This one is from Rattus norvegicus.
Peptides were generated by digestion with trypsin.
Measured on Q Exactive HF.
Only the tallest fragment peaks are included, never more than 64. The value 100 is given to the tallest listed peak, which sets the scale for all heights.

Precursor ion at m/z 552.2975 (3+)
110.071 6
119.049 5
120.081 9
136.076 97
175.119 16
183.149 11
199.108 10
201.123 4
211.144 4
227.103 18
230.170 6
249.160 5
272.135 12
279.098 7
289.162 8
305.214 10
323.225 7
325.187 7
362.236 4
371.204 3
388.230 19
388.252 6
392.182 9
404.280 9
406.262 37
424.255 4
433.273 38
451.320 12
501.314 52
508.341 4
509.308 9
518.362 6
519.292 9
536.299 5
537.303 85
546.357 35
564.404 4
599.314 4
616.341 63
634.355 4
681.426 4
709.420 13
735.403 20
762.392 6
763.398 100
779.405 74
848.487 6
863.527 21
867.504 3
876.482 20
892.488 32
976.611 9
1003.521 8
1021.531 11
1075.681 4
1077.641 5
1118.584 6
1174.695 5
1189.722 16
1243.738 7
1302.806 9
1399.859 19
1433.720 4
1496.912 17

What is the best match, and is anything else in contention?
[+304.2071]-TMPELYDLVNR
Estimated confidence: very strong

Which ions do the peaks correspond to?
175.119 y1, 289.162 y2, 388.230 y3, 501.314 y4, 616.341 y5, 779.405 y6, 892.488 y7, 1021.531 y8, 1118.584 y9, 406.262 b1, 537.303 b2, 634.355 b3, 763.398 b4, 876.482 b5, 272.135 y2-NH3, 371.204 y3-NH3, 599.314 y5-NH3, 1003.521 y8-H2O, 519.292 b2-H2O, 509.308 a2, 735.403 a4, 848.487 a5, 199.108 int. PE-CO, 227.103 int. PE, 279.098 int. YD, 392.182 int. LYD, 136.076 Imm-Y, 305.214 tag ion

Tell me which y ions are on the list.
y1, y2, y3, y4, y5, y6, y7, y8 and y9.

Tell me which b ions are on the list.
b1, b2, b3, b4 and b5.